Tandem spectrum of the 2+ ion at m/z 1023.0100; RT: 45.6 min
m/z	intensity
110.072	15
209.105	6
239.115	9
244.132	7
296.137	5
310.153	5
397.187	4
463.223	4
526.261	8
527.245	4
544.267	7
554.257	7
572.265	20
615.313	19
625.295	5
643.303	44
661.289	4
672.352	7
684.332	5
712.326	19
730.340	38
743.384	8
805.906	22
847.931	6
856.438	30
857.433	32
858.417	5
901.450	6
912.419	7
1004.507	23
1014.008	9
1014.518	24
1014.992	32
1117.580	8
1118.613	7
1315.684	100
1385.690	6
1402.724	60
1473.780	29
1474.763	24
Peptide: WFTHASPTLFNAGTNRPQ [99%]
Calculated mass: 2043.9915 Da
Bonds covered: 12 of 17
Source protein: Ribonucleoside-diphosphate reductase large subunit (RRM1, P23921)
Position in protein: 197-214
Protein's organism: Homo sapiens
Peak assignments: imm. H at 110.07, int(HA) at 209.11, int(TH) at 239.12, y2 at 244.13, int(HAS) at 296.14, int(THA) at 310.15, int(THAS) at 397.19, b4-H2O at 554.26, b4 at 572.27, y5 at 615.31, b5-H2O at 625.30, b5 at 643.30, y6 at 672.35, b6-H2O at 712.33, b6 at 730.34, y7 at 743.38, y15 2+ at 805.91, y16-NH3 2+ at 847.93, y16 2+ at 856.44, y8 at 857.43, b16 2+ at 901.45, y9 at 1004.51, precursor-H2O 2+ at 1014.01, precursor-NH3 2+ at 1014.52, y10 at 1117.58, y12 at 1315.68, y13-NH3 at 1385.69, y13 at 1402.72, y14 at 1473.78

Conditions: Sample source (organism): Homo sapiens. The experiment used HCD for fragmentation.